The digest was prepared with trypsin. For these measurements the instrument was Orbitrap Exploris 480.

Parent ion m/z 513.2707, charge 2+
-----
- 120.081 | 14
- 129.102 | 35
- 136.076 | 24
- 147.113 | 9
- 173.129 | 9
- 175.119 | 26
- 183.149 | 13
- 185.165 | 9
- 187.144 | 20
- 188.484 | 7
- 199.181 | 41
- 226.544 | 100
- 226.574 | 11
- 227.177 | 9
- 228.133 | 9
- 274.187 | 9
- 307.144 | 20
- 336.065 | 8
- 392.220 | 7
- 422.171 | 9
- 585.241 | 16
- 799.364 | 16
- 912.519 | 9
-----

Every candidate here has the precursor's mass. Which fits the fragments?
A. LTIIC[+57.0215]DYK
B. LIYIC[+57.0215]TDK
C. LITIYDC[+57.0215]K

C, i.e. LITIYDC[+57.0215]K. b and y ions that find a matching peak: 2 for A, 3 for B and 6 for C.

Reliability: very strong
Fragment annotation:
129.102	y1-H2O
136.076	imm Y
147.113	y1
199.181	a2
227.177	b2
307.144	y2
422.171	y3
585.241	y4
799.364	y6